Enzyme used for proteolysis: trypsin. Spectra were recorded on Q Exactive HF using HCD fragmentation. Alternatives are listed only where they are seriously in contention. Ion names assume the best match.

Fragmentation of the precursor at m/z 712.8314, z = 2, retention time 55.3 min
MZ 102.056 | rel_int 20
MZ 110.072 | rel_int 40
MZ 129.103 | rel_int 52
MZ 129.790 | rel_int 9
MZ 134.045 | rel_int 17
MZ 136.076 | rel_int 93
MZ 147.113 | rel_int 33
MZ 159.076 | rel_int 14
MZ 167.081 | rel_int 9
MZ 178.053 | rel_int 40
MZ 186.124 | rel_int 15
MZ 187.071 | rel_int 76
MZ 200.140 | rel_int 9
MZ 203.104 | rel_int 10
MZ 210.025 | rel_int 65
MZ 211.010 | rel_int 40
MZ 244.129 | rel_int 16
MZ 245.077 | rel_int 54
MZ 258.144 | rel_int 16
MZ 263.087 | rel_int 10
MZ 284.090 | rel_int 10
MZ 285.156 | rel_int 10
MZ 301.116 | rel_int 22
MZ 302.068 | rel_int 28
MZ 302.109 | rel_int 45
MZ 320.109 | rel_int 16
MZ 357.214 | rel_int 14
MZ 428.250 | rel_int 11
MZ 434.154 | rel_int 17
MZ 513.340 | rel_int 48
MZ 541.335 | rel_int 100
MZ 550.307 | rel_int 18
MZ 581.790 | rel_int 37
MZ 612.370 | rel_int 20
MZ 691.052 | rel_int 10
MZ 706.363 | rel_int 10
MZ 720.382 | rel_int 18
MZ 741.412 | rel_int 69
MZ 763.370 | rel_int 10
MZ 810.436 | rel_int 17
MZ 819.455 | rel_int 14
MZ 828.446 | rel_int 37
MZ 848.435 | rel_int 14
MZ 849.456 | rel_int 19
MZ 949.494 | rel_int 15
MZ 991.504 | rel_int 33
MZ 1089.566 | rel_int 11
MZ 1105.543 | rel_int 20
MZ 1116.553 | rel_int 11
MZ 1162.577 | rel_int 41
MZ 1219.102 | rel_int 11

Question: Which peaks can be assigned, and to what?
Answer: y1+ (134.045) | y2+ (263.087) | y3+ (320.109) | y4+ (434.154) | b3+ (357.214) | b4+ (428.250) | b5+ (541.335) | b6+ (612.370) | b7+ (741.412) | b8+ (828.446) | b9+ (991.504) | b10+ (1105.543) | b11+ (1162.577) | b11++ (581.790) | y2-H2O+ (245.077) | b8-H2O+ (810.436) | a5+ (513.340) | int DA-CO (159.076) | int DA (187.071) | int NGE (301.116) | imm. E (102.056) | imm. Y (136.076)

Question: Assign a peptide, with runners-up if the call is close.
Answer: {"KLDAIAESYNGED": "99%"}

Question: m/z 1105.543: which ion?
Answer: Identity of m/z 1105.543: b10+ - the first 10 residues (KLDAIAESYN), charge 1+.

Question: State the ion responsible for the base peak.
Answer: That peak, m/z 541.335, is b5+: the first 5 residues (KLDAI), charge 1+.